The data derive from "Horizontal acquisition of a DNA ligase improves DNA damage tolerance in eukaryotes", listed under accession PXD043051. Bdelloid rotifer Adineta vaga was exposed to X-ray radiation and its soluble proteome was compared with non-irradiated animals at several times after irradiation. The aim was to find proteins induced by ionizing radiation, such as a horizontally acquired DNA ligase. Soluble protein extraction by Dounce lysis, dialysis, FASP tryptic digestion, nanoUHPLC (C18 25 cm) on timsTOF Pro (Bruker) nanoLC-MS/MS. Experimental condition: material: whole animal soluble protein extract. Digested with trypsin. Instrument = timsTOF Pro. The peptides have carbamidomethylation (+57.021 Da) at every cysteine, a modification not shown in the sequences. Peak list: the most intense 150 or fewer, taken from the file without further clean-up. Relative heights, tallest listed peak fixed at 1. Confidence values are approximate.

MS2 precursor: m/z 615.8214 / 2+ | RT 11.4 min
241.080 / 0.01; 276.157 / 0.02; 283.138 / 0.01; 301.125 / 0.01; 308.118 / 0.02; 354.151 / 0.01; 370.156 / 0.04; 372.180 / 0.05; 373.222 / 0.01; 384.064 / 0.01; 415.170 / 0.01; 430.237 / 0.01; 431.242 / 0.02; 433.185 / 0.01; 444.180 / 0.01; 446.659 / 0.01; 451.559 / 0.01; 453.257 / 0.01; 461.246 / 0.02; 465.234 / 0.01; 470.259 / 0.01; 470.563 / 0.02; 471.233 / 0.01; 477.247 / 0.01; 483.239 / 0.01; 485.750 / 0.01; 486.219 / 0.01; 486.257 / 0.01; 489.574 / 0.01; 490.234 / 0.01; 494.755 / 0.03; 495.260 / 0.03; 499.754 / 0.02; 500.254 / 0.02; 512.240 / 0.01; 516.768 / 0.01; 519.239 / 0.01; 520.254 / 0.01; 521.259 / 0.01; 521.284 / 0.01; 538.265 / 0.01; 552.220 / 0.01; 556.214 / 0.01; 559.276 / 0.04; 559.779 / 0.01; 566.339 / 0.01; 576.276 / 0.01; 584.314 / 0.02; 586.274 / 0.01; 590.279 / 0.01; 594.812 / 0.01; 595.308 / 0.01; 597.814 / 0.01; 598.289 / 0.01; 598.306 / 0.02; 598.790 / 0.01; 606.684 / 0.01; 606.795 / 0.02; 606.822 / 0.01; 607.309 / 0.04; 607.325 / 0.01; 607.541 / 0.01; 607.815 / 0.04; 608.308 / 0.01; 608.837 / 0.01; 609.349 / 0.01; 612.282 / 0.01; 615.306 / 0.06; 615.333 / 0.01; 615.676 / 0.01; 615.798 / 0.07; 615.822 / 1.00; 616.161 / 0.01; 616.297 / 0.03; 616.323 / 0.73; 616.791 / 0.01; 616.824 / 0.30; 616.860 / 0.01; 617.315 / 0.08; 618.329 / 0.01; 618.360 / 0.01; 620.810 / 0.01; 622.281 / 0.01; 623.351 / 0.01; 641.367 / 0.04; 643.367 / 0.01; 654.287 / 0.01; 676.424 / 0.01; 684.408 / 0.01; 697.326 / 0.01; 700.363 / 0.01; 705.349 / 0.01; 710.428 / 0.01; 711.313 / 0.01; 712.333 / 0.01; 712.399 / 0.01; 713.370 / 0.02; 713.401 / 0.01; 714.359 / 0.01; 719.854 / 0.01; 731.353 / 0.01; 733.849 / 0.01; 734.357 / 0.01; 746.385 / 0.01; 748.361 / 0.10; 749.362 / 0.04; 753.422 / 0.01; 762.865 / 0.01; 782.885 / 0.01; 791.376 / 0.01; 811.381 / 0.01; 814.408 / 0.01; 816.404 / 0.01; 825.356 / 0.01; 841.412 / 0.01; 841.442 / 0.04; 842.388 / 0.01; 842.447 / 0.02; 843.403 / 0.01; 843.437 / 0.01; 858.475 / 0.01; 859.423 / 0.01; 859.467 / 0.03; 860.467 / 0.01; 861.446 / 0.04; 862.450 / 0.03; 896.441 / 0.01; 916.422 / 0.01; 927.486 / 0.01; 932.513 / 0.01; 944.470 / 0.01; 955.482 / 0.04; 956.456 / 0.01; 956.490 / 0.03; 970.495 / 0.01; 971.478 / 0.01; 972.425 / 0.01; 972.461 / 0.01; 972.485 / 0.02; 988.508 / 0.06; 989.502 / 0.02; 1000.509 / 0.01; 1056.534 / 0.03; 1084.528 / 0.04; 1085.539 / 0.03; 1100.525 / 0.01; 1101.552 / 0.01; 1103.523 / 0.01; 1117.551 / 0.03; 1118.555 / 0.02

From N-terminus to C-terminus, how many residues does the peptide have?
It contains 10 residues.

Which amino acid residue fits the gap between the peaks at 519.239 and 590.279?
The residue mass of alanine (A) is 71.037, which matches the gap of 71.040.

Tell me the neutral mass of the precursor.
1229.628 Da, the result of (m/z minus 1.00728) times 2.

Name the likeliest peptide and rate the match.
LEELRAENEK
Estimated confidence: 0.99
Alternative assignments: none close

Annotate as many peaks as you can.
276.157,y(2)
372.180,b(3)
430.237,y(7) 2+
471.233,int RAEN
485.750,y(8)-H2O 2+
494.755,y(8) 2+
495.260,y(8) 2+ 13C
519.239,y(4)
559.276,y(9) 2+
559.779,y(9) 2+ 13C
590.279,y(5)
606.822,precursor-H2O 2+
607.309,precursor-NH3 2+
607.325,precursor-H2O 2+ 13C
607.815,precursor-NH3 2+ 13C
615.822,precursor 2+
616.323,precursor 2+ 13C
616.824,precursor 2+ 13C2
623.351,b(5)-H2O
641.367,b(5)
684.408,a(6)
712.399,b(6)
713.401,b(6) 13C
746.385,y(6)
841.442,b(7)
842.447,b(7) 13C
859.467,y(7)
860.467,y(7) 13C
927.486,a(8)
955.482,b(8)
956.490,b(8) 13C
970.495,y(8)-H2O
971.478,y(8)-NH3
988.508,y(8)
989.502,y(8) 13C
1056.534,a(9)
1084.528,b(9)
1085.539,b(9) 13C
1100.525,y(9)-NH3
1117.551,y(9)
1118.555,y(9) 13C